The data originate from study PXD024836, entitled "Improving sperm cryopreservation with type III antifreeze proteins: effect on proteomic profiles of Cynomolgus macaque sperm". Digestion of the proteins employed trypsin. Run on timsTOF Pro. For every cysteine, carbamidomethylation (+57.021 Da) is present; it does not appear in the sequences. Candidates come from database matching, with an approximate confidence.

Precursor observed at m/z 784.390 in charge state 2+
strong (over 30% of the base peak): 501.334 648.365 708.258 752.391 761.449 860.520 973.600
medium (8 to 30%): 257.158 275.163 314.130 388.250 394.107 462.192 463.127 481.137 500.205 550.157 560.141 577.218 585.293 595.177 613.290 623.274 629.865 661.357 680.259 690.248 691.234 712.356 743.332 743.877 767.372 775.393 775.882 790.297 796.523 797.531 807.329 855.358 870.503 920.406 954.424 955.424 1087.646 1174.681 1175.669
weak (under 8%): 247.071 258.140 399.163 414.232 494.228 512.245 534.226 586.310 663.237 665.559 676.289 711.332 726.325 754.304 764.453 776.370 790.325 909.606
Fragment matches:
| m/z | ion |
|---|---|
| 860.520 | y7 |
| 761.449 | y6 |
| 708.258 | b6 |
| 648.365 | y5 |
| 973.600 | y8 |
| 752.391 | parent-CH4SO++ |
| 501.334 | y4 |
| 691.234 | b6-NH3 |
| 394.107 | b3 |
| 595.177 | b5 |
| 1087.646 | y9 |
| 790.297 | b7-NH3 |
| 481.137 | b4 |
| 1174.681 | y10 |
| 388.250 | y3 |
| 775.882 | parent-NH3++ |
| 275.163 | y2 |
| 661.357 | y11++ |
| 807.329 | b7 |
| 743.332 | b7-CH4SO |
| 257.158 | y2-H2O |
| 796.523 | y7-CH4SO |
| 463.127 | b4-H2O |
| 690.248 | b6-H2O |
| 920.406 | b8 |
| 775.393 | parent-H2O++ |
| 909.606 | y8-CH4SO |
| 258.140 | y2-NH3 |
| 414.232 | int(SNIV) |
| 247.071 | b2 |
Proposed sequence: MDM[Oxidation]SNIVLM[Oxidation]LIQK (prob. 95%)
PTMs: oxidation on M3 and oxidation on M9
Chemical formula: C66H118N16O21S3
Bonds covered: 10 of 12
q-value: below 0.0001
Order not shown by the fragments: M1-D2, Q12-K13